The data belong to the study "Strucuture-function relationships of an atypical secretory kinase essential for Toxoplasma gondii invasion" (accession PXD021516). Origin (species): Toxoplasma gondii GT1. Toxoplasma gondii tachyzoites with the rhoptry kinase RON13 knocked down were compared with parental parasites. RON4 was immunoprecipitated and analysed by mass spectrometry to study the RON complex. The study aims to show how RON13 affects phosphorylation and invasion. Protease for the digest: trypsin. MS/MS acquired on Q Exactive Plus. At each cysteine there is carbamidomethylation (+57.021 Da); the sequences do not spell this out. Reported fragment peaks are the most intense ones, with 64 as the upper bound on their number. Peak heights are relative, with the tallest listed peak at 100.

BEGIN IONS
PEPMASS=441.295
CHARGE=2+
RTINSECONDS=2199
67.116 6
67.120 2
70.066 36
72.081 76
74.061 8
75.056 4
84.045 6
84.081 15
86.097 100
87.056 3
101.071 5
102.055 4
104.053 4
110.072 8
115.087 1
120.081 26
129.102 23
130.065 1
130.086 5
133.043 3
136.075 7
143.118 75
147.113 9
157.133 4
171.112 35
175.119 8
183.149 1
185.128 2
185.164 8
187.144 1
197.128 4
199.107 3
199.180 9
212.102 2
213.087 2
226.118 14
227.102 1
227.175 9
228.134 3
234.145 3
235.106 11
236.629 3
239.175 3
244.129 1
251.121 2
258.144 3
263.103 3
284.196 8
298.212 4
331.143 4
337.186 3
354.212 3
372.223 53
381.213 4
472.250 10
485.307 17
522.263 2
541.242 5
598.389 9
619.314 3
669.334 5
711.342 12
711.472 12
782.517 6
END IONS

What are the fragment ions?
147.113 y1, 372.223 y3, 485.307 y4, 598.389 y5, 711.472 y6, 782.517 y7, 171.112 b2, 284.196 b3, 129.102 y1-H2O, 130.086 y1-NH3, 258.144 y2-NH3, 354.212 y3-H2O, 143.118 a2, 157.133 internal AL-CO, 185.128 internal AL, 199.180 internal LL-CO, 226.118 internal PQ, 227.175 internal LL, 298.212 internal ALL, 70.066 P immonium, 72.081 V immonium, 84.045 Q-NH3 immonium, 84.081 K-NH3 immonium, 86.097 L/I immonium, 101.071 Q immonium

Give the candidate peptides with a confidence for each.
{"VALLLPQK": "confident"}

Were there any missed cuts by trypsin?
None present.

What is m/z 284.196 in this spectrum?
m/z 284.196 is due to b3, that is, the first 3 residues (VAL), charge 1+.

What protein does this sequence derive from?
Nuclease and tudor domain-containing protein (TGGT1_238050, S7URW3), residues 273 to 280.

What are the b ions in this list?
b2 and b3.